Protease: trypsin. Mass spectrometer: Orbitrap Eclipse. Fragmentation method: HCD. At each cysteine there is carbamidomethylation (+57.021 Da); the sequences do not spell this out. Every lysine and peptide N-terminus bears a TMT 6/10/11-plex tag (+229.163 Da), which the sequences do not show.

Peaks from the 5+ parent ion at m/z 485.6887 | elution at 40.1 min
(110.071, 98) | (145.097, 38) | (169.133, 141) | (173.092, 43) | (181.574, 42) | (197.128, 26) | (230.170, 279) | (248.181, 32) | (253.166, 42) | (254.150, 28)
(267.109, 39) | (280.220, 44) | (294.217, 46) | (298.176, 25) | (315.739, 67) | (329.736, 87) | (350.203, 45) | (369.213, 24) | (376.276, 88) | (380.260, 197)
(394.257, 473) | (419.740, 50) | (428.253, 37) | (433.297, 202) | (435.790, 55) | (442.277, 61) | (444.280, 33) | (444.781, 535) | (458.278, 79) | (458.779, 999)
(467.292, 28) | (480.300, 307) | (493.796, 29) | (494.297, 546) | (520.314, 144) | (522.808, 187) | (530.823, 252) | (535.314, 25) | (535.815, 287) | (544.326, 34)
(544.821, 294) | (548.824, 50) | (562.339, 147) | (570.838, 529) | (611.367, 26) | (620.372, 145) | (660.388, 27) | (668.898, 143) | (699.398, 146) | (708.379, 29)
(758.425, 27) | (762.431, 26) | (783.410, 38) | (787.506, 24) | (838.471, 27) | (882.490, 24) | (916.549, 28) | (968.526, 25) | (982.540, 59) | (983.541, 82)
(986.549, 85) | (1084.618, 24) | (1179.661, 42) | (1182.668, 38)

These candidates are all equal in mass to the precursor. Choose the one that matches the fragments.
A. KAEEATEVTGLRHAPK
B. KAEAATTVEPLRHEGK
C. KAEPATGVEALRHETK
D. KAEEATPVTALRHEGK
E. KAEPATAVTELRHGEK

Chosen: D (KAEEATPVTALRHEGK).

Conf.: confident
Identified fragments: 376.276: y1, 433.297: y2, 562.339: y3, 699.398: y4, 350.203: y4^2, 428.253: y5^2, 520.314: y7^2, 570.838: y8^2, 620.372: y9^2, 668.898: y10^2, 294.217: b1^2, 329.736: b2^2, 787.506: b3, 394.257: b3^2, 916.549: b4, 458.779: b4^2, 494.297: b5^2, 544.821: b6^2, 544.326: y3-H2O, 838.471: y5-NH3, 419.740: y5-NH3^2, 611.367: y9-H2O^2, 660.388: y10-NH3^2, 535.815: b6-H2O^2, 145.097: int. AT-CO, 169.133: int. PV-CO, 173.092: int. AT, 197.128: int. PV, 267.109: int. HE, 298.176: int. TPV, 369.213: int. ATPV, 442.277: int. TALR, 110.071: immonium H, 230.170: whole tag